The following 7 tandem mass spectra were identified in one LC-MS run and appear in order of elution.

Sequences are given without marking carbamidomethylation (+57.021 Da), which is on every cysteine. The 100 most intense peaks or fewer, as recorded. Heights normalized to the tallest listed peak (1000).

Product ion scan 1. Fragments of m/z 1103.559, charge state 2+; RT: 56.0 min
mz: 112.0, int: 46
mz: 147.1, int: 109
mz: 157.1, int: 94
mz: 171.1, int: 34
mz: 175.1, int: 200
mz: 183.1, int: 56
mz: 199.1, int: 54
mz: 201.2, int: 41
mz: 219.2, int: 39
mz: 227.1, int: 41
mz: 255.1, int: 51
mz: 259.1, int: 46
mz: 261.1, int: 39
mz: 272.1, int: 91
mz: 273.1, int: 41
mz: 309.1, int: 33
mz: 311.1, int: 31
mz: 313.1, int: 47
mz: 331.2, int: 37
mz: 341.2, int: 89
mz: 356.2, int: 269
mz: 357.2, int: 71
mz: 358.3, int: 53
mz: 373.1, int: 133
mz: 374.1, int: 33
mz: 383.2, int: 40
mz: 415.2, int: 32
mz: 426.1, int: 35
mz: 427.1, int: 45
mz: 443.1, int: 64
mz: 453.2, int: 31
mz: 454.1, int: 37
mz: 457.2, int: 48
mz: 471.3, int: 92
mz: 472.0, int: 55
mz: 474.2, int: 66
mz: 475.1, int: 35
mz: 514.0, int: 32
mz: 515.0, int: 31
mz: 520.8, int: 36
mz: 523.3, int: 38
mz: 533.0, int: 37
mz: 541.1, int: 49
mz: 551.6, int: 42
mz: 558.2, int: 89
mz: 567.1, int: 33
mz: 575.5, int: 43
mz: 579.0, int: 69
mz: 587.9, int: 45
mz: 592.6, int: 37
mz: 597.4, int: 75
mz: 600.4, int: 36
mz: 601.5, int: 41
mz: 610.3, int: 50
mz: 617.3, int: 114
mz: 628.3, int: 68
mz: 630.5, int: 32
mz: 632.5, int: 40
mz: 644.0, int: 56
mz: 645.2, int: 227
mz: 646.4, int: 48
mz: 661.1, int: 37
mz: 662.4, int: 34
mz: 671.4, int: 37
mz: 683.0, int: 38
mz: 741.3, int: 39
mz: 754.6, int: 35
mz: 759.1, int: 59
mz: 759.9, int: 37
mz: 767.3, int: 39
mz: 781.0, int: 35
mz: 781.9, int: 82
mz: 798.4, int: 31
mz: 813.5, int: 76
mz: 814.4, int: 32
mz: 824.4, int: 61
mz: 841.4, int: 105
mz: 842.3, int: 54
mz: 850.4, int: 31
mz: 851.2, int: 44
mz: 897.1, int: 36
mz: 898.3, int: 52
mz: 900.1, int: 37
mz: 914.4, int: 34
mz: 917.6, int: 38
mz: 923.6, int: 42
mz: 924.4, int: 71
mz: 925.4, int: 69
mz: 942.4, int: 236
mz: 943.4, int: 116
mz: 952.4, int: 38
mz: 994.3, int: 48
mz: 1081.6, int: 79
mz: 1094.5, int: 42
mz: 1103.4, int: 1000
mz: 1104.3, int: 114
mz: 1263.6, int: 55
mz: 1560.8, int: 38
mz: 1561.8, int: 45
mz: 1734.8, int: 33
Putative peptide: RSNISSPVTPTAASSSSTTPTR isolated at M+1
Conf.: near certain
Chemical formula: C89H153N29O36; Calculated monoisotopic mass: 2204.1033 Da; Share of listed intensity explained: 37%; Residues whose order the peaks leave open: R1-I4, P7-V8, P10-A12, A13-S16, S17-T18, P20-T21
Identified fragments:
- y1-H2O+, 157.1
- y1+, 175.1
- b2-NH3+, 227.1
- y2-NH3+, 259.1
- b3-NH3+, 341.2
- y3+, 373.1
- y3+ isotope, 374.1
- b4-H2O+, 453.2
- b4-NH3+, 454.1
- y4-NH3+, 457.2
- b4+, 471.3
- y4+, 474.2
- b5-NH3+, 541.1
- b5+, 558.2
- a6+, 617.3
- b6-NH3+, 628.3
- y13++, 632.5
- b6+, 645.2
- b6+ isotope, 646.4
- y6+, 662.4
- y14++, 683.0
- y16++, 781.0
- a8+, 813.5
- b8-NH3+, 824.4
- b8+, 841.4
- b8+ isotope, 842.3
- a9+, 914.4
- b9+, 942.4
- b9+ isotope, 943.4
- y10+, 994.3
- y13+, 1263.6
- y16+, 1560.8
- y16+ isotope, 1561.8
- y18+, 1734.8

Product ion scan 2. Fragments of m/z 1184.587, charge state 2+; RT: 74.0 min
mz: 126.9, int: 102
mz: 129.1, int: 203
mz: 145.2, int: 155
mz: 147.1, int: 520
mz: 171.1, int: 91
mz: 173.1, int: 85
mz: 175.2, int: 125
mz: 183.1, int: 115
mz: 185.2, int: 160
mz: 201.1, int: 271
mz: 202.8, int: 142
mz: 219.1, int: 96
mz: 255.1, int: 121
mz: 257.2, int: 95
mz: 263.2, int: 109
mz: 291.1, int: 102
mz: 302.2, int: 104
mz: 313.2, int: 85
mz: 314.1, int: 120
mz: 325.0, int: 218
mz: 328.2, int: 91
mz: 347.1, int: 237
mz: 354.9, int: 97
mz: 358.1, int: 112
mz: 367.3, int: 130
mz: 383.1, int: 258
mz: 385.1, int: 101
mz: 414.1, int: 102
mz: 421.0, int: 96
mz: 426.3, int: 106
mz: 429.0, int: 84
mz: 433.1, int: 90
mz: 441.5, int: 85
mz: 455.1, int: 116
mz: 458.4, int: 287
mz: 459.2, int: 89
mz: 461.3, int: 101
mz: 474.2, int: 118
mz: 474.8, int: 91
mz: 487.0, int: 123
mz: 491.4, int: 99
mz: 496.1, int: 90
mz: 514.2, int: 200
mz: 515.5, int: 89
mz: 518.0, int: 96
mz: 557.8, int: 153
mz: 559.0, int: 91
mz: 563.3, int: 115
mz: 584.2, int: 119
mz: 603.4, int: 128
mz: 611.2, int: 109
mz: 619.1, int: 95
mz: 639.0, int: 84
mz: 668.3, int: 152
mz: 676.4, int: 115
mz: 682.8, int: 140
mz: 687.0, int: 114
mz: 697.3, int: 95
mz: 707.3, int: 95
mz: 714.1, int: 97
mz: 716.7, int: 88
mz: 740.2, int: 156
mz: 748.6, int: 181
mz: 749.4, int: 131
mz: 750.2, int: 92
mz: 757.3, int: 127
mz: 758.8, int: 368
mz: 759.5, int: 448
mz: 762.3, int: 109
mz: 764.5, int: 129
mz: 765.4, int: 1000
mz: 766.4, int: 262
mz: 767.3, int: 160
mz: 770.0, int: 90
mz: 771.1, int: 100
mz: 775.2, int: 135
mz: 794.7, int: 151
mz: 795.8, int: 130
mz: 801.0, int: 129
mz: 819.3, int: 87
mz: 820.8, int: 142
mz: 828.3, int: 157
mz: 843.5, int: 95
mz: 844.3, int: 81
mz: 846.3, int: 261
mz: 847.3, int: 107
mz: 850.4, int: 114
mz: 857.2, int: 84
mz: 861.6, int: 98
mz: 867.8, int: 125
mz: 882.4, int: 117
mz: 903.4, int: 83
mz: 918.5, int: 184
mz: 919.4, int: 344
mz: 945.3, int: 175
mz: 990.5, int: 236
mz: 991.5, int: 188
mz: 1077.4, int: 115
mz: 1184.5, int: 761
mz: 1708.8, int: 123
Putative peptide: AETTEKDAVTEDSPQPPLPSVR isolated at M+1
Conf.: near certain
Chemical formula: C100H163N27O39; Calculated monoisotopic mass: 2366.1601 Da; Share of listed intensity explained: 28%; Residues whose order the peaks leave open: A1-E2, T4-E5, K6-D7, T10-S13, P14-Q15, P17-L18, P19-V21
Identified fragments:
- a2+, 173.1
- y1+, 175.2
- b2-H2O+, 183.1
- b2+, 201.1
- b3+, 302.2
- b4-H2O+, 385.1
- y4+, 458.4
- y4+ isotope, 459.2
- b5-H2O+, 514.2
- y6+, 668.3
- b7-H2O+, 757.3
- y7+, 765.4
- y7+ isotope, 766.4
- b7+, 775.2
- b8-H2O+, 828.3
- b8+, 846.3
- b8+ isotope, 847.3
- y17++, 918.5
- b9+, 945.3
- y9+, 990.5
- y9+ isotope, 991.5

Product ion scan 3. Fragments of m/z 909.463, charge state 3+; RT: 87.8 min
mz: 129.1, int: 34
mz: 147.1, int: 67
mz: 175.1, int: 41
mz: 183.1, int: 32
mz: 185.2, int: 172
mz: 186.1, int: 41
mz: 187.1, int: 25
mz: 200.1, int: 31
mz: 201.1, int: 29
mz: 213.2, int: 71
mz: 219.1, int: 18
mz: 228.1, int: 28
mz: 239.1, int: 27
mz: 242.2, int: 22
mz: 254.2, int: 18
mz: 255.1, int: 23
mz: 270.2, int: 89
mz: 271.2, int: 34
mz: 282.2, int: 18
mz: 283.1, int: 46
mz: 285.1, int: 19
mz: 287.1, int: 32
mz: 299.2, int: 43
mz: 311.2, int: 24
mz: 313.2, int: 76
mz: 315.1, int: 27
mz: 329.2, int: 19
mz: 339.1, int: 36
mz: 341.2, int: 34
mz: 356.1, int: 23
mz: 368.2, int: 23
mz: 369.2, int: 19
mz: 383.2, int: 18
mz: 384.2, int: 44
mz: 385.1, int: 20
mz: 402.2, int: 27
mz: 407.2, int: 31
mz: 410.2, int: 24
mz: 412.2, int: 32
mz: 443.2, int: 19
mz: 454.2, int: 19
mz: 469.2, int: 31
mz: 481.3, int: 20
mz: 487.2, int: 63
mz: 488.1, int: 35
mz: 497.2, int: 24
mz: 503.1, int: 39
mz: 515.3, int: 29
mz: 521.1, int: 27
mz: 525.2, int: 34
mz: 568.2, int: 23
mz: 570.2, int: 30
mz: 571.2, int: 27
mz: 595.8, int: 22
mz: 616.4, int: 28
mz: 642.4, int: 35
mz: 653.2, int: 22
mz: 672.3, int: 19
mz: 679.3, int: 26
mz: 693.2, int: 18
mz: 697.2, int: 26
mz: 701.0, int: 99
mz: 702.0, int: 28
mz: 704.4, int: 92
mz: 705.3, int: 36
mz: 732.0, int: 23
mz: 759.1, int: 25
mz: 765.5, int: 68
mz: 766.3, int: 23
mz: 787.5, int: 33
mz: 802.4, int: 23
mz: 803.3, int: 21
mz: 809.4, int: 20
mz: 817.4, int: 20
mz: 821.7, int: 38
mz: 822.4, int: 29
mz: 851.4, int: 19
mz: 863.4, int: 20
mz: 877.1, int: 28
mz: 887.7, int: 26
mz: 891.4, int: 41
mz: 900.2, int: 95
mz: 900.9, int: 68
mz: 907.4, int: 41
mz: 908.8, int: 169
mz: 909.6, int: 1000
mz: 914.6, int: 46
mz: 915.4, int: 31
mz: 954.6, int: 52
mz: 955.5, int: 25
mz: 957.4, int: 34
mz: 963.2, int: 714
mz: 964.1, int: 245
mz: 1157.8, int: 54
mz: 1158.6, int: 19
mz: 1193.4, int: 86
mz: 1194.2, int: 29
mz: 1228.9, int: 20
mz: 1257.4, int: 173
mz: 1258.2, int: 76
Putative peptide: LVGAASSSQPGQIEPLEELDTNSARR isolated at M+1
Conf.: near certain
Chemical formula: C113H189N35O43; Calculated monoisotopic mass: 2724.3678 Da; Share of listed intensity explained: 31%; Species: Mus musculus; Residues whose order the peaks leave open: L1-V2, S6-Q9, P10-I13, P15-D20, T21-S23, A24-R25
Identified fragments:
- y1+, 175.1
- a2+, 185.2
- b2+, 213.2
- a3+, 242.2
- b3+, 270.2
- b4+, 341.2
- y3+, 402.2
- b5+, 412.2
- y12++, 701.0
- y6+, 704.4
- y6+ isotope, 705.3
- y13++, 765.5
- y17++, 963.2
- y22++, 1193.4
- y24++, 1257.4

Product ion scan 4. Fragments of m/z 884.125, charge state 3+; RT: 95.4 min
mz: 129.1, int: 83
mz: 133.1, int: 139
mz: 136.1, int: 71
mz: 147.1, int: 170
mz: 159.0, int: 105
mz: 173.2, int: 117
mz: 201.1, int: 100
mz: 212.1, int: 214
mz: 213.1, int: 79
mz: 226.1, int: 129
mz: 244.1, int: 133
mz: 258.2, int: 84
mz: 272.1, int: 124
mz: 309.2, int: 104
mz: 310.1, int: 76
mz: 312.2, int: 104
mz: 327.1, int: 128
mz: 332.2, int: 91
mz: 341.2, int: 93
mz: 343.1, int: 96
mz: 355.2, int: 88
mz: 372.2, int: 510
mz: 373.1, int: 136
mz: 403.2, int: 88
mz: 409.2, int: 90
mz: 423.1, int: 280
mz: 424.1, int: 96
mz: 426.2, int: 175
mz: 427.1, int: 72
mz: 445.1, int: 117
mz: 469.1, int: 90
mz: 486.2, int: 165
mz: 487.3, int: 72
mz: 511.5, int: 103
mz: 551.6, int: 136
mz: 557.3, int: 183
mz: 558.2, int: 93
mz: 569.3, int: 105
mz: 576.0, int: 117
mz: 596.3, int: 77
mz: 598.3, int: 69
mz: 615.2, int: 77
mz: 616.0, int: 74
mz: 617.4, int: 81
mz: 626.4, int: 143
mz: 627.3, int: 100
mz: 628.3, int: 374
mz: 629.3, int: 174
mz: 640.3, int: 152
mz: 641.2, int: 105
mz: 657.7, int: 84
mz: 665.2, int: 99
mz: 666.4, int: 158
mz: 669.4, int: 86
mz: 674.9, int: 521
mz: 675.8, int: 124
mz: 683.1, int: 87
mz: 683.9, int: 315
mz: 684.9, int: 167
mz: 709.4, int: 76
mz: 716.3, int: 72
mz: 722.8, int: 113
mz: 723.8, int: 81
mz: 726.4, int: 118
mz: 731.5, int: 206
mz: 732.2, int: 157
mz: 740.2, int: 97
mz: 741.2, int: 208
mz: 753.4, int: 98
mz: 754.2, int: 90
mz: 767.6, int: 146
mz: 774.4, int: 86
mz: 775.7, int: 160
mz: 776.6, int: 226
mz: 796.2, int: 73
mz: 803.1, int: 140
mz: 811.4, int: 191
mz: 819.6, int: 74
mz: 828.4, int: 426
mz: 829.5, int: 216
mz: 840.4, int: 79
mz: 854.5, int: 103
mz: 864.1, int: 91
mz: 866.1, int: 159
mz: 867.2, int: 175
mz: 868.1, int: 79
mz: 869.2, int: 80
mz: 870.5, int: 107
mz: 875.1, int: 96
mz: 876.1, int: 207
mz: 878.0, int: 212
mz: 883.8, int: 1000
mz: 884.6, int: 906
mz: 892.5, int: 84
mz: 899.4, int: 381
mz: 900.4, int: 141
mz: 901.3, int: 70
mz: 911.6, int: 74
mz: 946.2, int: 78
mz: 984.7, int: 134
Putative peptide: NPDVQQALRQESLAAEASIAANPQK isolated at M+1
Conf.: near certain
Chemical formula: C111H185N35O40; Calculated monoisotopic mass: 2648.3518 Da; Share of listed intensity explained: 35%; Species: Mus musculus; Residues whose order the peaks leave open: N1-P2, R9-Q10, L13-A15, S18-I19, P23-Q24
Identified fragments:
- y1-H2O+, 129.1
- y1+, 147.1
- b2+, 212.1
- y2-NH3+, 258.2
- b3+, 327.1
- y3-NH3+, 355.2
- y3+, 372.2
- y3+ isotope, 373.1
- b4+, 426.2
- y4+, 486.2
- y4+ isotope, 487.3
- y5+, 557.3
- b10++, 576.0
- y6+, 628.3
- y6+ isotope, 629.3
- b11++, 640.3
- b6-NH3+, 665.2
- b12++, 683.9
- b7+, 753.4
- b15++, 811.4
- y8+, 828.4
- y8+ isotope, 829.5
- b16++, 876.1
- parent-H2O+++, 878.0
- y17++, 892.5
- y9+, 899.4
- y9+ isotope, 900.4
- b17++, 911.6
- y19++, 984.7

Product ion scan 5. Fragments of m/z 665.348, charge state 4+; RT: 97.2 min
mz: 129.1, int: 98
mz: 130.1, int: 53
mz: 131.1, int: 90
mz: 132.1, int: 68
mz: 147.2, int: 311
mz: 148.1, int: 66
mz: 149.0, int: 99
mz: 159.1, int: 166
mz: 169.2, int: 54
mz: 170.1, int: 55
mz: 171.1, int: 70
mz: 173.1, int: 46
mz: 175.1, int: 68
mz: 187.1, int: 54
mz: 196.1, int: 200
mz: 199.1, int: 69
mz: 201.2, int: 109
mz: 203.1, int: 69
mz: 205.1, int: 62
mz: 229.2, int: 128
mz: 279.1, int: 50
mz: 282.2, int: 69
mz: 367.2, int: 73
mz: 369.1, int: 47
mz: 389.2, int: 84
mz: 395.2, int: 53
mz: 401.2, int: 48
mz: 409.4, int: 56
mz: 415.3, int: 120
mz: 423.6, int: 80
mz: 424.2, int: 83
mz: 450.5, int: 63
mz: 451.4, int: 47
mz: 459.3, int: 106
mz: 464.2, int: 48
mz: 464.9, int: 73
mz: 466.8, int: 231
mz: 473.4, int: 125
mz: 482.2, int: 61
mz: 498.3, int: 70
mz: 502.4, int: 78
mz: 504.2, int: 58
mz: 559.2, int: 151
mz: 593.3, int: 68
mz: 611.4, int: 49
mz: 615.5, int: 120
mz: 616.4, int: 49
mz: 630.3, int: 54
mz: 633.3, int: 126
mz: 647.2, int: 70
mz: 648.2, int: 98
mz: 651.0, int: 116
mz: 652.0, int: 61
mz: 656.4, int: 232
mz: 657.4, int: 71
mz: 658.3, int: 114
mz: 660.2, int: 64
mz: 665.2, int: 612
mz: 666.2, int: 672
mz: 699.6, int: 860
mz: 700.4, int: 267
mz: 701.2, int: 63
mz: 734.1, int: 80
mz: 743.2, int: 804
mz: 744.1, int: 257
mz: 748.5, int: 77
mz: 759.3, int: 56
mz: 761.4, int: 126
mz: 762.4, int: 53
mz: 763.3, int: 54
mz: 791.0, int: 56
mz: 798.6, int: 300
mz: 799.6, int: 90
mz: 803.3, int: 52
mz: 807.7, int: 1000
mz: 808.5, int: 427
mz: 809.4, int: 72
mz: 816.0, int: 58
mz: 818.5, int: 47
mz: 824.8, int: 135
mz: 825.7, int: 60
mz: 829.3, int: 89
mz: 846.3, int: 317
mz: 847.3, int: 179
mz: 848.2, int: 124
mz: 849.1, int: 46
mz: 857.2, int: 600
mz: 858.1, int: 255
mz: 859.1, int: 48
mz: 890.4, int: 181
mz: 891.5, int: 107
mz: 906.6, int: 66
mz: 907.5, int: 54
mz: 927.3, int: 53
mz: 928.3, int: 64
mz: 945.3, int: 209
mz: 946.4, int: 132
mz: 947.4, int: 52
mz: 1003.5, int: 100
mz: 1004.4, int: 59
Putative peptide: WTKDGEEVVESPALLLEKEDTIR isolated at M+1
Conf.: near certain
Chemical formula: C117H189N29O41; Calculated monoisotopic mass: 2656.3596 Da; Share of listed intensity explained: 45%; Residues whose order the peaks leave open: T2-E7, T21-I22
Identified fragments:
- immonium W, 159.1
- y1+, 175.1
- y3+, 389.2
- y12+++, 466.8
- b8++, 473.4
- y4+, 504.2
- y10++, 615.5
- y5+, 633.3
- y11++, 651.0
- y12++, 699.6
- y13++, 743.2
- y6+, 761.4
- y6+ isotope, 762.4
- y14-H2O++, 798.6
- y14++, 807.7
- y22+++, 824.8
- b7-NH3+, 829.3
- b7+, 846.3
- b7+ isotope, 847.3
- y15++, 857.2
- y7+, 890.4
- y7+ isotope, 891.5
- y16++, 906.6
- b8+, 945.3
- b8+ isotope, 946.4
- y8+, 1003.5
- y8+ isotope, 1004.4

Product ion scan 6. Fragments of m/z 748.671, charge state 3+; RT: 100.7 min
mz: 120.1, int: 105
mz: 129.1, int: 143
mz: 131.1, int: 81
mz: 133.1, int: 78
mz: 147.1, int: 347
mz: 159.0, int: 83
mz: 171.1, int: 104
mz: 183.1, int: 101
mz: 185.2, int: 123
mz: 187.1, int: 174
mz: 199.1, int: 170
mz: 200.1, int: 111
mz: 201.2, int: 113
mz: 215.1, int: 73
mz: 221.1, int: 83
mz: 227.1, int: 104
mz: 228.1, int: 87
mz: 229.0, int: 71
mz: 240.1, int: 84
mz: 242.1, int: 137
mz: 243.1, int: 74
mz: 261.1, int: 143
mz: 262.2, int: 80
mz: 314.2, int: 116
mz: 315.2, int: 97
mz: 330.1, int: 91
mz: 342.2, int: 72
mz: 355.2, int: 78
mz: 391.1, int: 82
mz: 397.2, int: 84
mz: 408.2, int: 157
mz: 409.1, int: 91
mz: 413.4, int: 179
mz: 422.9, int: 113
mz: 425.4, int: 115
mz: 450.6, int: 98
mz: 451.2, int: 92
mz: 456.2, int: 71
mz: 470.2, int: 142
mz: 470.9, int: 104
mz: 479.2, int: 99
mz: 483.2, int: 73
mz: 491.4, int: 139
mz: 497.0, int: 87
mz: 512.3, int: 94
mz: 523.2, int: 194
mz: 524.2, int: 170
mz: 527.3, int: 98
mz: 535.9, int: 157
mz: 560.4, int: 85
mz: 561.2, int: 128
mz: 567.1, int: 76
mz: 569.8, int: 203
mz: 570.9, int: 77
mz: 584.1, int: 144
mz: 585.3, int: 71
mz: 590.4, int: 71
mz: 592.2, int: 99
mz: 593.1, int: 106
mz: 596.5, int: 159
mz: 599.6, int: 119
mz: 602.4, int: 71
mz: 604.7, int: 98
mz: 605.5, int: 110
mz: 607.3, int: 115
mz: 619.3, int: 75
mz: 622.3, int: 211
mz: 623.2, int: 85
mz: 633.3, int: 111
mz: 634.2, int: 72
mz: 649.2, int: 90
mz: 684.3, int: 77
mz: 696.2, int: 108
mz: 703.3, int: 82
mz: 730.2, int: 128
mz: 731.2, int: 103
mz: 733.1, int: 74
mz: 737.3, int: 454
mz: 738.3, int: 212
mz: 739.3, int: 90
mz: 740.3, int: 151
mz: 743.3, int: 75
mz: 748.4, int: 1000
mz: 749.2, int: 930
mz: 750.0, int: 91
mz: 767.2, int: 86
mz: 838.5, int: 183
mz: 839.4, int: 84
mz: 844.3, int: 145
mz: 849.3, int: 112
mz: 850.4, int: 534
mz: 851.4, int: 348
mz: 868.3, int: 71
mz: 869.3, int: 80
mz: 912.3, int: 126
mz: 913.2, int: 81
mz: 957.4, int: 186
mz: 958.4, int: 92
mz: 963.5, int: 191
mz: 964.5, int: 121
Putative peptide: VSADTCNTCEAALLDVDFNK isolated at M+1
Conf.: near certain
Chemical formula: C92H147N25O36S2; Calculated monoisotopic mass: 2241.9882 Da; Share of listed intensity explained: 30%; Species: Mus musculus; Residues whose order the peaks leave open: V1-S2, A3-T8, C9-E10
Identified fragments:
- immonium F, 120.1
- y1-H2O+, 129.1
- y1+, 147.1
- a2+, 159.0
- b2+, 187.1
- b3-H2O+, 240.1
- y2+, 261.1
- y3-NH3+, 391.1
- y3+, 408.2
- b5-H2O+, 456.2
- y4+, 523.2
- b10++, 569.8
- y5+, 622.3
- y5+ isotope, 623.2
- b7-H2O+, 730.2
- y6+, 737.3
- y6+ isotope, 738.3
- b8+, 849.3
- y7+, 850.4
- y7+ isotope, 851.4
- y8+, 963.5
- y8+ isotope, 964.5

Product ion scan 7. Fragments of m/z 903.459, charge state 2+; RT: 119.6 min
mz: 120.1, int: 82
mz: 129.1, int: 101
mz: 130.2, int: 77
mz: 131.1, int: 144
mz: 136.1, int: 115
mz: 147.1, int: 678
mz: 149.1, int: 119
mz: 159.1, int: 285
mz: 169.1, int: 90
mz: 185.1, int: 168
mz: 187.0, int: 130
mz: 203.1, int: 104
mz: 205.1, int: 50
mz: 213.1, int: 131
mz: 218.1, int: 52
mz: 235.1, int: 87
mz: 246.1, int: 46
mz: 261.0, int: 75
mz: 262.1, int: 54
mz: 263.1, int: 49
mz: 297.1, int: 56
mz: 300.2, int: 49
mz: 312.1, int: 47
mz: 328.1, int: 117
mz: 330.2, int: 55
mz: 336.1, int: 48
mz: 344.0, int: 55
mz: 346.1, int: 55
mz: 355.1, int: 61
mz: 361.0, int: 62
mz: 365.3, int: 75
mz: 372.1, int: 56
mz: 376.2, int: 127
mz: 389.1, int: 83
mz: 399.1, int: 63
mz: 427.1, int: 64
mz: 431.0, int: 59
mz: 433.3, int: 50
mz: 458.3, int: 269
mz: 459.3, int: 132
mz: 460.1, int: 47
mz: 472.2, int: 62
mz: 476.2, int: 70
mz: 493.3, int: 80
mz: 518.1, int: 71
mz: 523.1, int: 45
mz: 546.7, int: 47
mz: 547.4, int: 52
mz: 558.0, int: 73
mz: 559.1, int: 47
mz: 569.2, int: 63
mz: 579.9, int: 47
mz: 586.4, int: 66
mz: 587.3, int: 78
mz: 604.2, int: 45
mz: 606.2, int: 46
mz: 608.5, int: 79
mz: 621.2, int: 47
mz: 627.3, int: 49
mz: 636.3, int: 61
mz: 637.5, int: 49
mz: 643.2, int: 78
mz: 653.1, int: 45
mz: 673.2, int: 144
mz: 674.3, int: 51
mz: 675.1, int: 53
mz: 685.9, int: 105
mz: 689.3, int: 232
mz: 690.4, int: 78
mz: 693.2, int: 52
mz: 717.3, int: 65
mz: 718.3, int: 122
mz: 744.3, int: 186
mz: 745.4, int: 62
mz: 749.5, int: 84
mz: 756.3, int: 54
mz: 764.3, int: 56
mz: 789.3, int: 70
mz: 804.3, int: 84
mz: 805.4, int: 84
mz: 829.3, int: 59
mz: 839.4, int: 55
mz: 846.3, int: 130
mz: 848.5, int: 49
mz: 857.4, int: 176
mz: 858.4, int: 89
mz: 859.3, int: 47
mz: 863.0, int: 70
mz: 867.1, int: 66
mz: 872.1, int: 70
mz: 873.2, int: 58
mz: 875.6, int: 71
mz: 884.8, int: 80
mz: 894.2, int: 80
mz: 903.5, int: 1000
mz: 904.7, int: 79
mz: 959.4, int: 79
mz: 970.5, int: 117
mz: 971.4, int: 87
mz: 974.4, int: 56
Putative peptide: WSDEGIFLLASQPVDK isolated at M+1
Conf.: near certain
Chemical formula: C83H125N19O26; Calculated monoisotopic mass: 1803.9043 Da; Share of listed intensity explained: 25%; Species: Mus musculus; Residues whose order the peaks leave open: W1-D3, G5-F7, P13-V14
Identified fragments:
- immonium F, 120.1
- y1-H2O+, 129.1
- y1+, 147.1
- a2+, 246.1
- y2+, 262.1
- b3+, 389.1
- y4+, 458.3
- b4+, 518.1
- y5+, 586.4
- y6+, 673.2
- y6+ isotope, 674.3
- y7+, 744.3
- y7+ isotope, 745.4
- y8+, 857.4
- y8+ isotope, 858.4
- parent-H2O++, 894.2
- y9+, 970.5
- y9+ isotope, 971.4

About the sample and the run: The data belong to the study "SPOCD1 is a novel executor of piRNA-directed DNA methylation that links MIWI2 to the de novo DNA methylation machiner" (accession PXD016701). Origin (species): Mus musculus. The study asks how the piRNA-guided protein MIWI2 directs de novo DNA methylation of young transposable elements in male foetal germ cells. Anti-HA affinity purifications from foetal testes of mice carrying HA-tagged SPOCD1 were compared with the same purification from wild-type testes to find SPOCD1-associated proteins, with lysates treated with benzonase. Conditions of this sample: material: foetal testis; time: embryonic day 16.5; genotype: Spocd1 HA-tagged (Spocd1HA/+); treatment: benzonase; extract: anti-HA immunoprecipitation. Proteolysis: trypsin. Instrument: Orbitrap Fusion Lumos; fragmentation: HCD. MS2 resolution: low (0.5 m/z tolerance).